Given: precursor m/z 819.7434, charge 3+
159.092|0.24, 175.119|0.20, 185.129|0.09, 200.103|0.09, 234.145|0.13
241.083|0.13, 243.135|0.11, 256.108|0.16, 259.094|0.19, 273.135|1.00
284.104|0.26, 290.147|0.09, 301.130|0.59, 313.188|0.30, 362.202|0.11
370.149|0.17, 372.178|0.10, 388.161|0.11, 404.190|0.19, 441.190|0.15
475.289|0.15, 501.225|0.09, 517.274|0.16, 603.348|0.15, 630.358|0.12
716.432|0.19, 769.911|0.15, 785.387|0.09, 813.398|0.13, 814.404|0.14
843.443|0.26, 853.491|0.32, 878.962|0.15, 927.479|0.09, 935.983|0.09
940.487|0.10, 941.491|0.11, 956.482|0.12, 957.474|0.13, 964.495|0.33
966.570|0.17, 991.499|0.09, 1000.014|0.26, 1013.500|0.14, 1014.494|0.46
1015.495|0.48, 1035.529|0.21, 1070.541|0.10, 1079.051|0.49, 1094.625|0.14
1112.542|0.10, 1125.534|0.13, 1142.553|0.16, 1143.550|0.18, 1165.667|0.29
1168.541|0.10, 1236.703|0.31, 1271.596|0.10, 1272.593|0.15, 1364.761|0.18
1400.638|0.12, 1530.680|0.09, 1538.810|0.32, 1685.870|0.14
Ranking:
1) NWSAAGNAFC(pam)QAAQLHLQLQSK (confidence 0.90)
Formula: C107H165N33O32S
Precursor error: +2.6 ppm
Share of listed intensity explained: 63%
Bond coverage: 19 of 21
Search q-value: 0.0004
Species: Homo sapiens
Observed mass: 2456.208 Da
Order not fixed by the main ion series: N1-W2, S21-K22
Ions assigned:
- y2, 234.145
- y3, 362.202
- y4, 475.289
- y5, 603.348
- y6, 716.432
- y7, 853.491
- y8, 966.570
- y9, 1094.625
- y10, 1165.667
- y11, 1236.703
- y12, 1364.761
- y13, 1538.810
- y13^2, 769.911
- y14, 1685.870
- y14^2, 843.443
- y15^2, 878.962
- y16^2, 935.983
- y17^2, 964.495
- y18^2, 1000.014
- y19^2, 1035.529
- y20^2, 1079.051
- b2, 301.130
- b3, 388.161
- b20^2, 1112.542
- y16-NH3^2, 927.479
- y18-NH3^2, 991.499
- y20-NH3^2, 1070.541
- b2-NH3, 284.104
- b3-H2O, 370.149
- b4-H2O, 441.190
- a2, 273.135
- int. QA, 200.103
- int. AQL, 313.188
- Imm-W, 159.092

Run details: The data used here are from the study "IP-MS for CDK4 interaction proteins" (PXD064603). The sample comes from Homo sapiens. Experimental condition: strain: HEK-293T; material: cells; genotype: Flag-CDK4 overexpression; treatment: anti-Flag immunoprecipitation; time: 48 h after transfection; extract: Flag M2-agarose pull-down, SDS-PAGE. The protein sample was treated with trypsin for digestion. Run on Orbitrap Fusion Lumos, fragmented with HCD.